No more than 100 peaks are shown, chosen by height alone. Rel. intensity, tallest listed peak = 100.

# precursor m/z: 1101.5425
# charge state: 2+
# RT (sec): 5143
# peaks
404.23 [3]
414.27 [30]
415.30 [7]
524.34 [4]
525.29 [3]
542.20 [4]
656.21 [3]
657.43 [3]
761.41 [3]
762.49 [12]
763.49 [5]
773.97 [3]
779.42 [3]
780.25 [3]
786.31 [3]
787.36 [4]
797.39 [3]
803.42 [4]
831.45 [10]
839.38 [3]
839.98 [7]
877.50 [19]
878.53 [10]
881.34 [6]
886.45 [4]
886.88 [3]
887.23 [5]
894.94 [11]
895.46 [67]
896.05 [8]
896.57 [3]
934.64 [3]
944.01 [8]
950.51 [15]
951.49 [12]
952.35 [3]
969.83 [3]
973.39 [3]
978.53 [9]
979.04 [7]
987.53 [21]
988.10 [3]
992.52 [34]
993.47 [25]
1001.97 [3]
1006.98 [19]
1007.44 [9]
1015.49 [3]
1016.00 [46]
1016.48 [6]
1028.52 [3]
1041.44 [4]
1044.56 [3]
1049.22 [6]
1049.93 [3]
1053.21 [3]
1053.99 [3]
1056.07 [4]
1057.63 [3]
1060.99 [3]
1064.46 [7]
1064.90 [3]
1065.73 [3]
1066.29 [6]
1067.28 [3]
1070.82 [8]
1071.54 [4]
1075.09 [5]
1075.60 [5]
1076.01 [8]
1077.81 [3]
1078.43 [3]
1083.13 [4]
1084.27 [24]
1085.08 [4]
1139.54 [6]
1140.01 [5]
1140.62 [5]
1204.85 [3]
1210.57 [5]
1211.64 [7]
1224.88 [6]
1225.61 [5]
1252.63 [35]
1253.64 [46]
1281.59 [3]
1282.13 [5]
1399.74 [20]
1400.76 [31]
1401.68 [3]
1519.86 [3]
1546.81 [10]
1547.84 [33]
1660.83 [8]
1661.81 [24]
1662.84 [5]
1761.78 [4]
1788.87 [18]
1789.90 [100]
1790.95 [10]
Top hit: [TMTpro]-VRSDDDFIFFNQPSGPG
Match confidence: 99%
PTMs: a TMTpro tag on the N-terminus | Monoisotopic mass: 2201.0714 Da | Error: -0.4 ppm | Explained intensity: 29% | Bonds covered: 10 of 16 | Protein: Tellurium resistance protein TerD (KY5_1814, A0A291Q5E9) | Residues: 40-56
Assigned peaks: b8 1252.63 | b6 992.52 | y5 414.27 | b6 13C 993.47 | b9 1399.74 | b5 877.50 | b12 1788.87 | y9 950.51 | b4 762.49 | b12^2 894.94 | b5 13C 878.53 | b10 1546.81 | b11 1660.83 | y5 13C 415.30 | b7 1139.54 | y11 1210.57 | b4 13C 763.49 | y6-H2O 524.34 | y6 542.20 | y8 803.42 | y8-NH3 786.31 | y7 656.21 | b1 404.23

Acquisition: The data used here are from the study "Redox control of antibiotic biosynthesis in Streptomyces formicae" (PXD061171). The sample originates from Streptomyces formicae. Conditions of this sample: material: whole-cell biomass; medium: SFM agar; time: 5 days growth. Digested with trypsin. Instrument: Orbitrap Eclipse (fragmentation by CID). Fragment m/z values are accurate only to about 0.5.